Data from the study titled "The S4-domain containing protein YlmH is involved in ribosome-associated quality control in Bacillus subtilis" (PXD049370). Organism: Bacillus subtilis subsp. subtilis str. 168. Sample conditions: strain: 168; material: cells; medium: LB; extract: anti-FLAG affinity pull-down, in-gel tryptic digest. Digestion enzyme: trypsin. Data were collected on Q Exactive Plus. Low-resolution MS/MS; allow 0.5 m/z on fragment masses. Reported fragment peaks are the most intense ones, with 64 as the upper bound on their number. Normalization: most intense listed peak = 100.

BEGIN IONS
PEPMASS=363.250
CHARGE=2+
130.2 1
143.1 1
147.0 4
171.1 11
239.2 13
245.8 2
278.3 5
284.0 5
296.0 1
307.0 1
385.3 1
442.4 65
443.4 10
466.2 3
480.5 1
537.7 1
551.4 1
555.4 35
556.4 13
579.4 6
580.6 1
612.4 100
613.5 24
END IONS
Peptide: IGLPVVK [99%]
Chemical formula: C35H64N8O8
Monoisotopic mass: 724.4847 Da
Cleavages seen: 4 of 6
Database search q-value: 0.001
Protein's organism: Bacillus subtilis
Precursor neutral mass: 724.485 Da
Fragment ions: 147.0 -> y1; 171.1 -> b2; 278.3 -> y5++; 284.0 -> b3; 442.4 -> y4; 443.4 -> y4 13C; 555.4 -> y5; 556.4 -> y5 13C; 579.4 -> b6; 580.6 -> b6 13C; 612.4 -> y6; 613.5 -> y6 13C